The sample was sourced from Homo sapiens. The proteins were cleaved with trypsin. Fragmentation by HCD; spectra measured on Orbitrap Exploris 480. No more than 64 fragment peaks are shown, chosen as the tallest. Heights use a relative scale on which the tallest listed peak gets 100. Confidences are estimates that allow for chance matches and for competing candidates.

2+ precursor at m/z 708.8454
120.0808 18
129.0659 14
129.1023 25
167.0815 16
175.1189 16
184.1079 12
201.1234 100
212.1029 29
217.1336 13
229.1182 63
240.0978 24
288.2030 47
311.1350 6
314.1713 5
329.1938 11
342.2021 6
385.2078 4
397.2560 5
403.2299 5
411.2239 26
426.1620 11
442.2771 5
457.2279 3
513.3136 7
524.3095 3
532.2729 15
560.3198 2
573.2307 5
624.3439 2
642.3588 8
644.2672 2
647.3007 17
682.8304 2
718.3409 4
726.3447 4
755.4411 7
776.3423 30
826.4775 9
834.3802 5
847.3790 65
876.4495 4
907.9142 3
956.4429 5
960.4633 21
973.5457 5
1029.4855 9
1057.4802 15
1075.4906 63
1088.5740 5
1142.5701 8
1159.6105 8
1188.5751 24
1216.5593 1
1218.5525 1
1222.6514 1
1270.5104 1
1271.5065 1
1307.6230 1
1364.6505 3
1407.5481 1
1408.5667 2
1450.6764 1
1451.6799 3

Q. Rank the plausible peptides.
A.
1) DIIS[+27.9949]IAEDEDLR - probable, 90%

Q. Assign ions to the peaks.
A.
175.1189,y1
201.1234,a2
229.1182,b2
288.2030,y2
314.1713,internal-IAE
342.2021,b3
403.2299,y3
457.2279,b4
532.2729,y4
647.3007,y5
776.3423,y6
847.3790,y7
960.4633,y8
1057.4802,y9-H2O
1075.4906,y9
1188.5751,y10

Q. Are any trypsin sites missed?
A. It has none.

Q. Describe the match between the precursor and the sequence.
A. The calculated value is m/z 708.8463, and the resulting error is -1.2 ppm.

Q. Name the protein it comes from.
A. X-ray repair cross-complementing protein 6 (XRCC6, P12956), residues 219 to 230.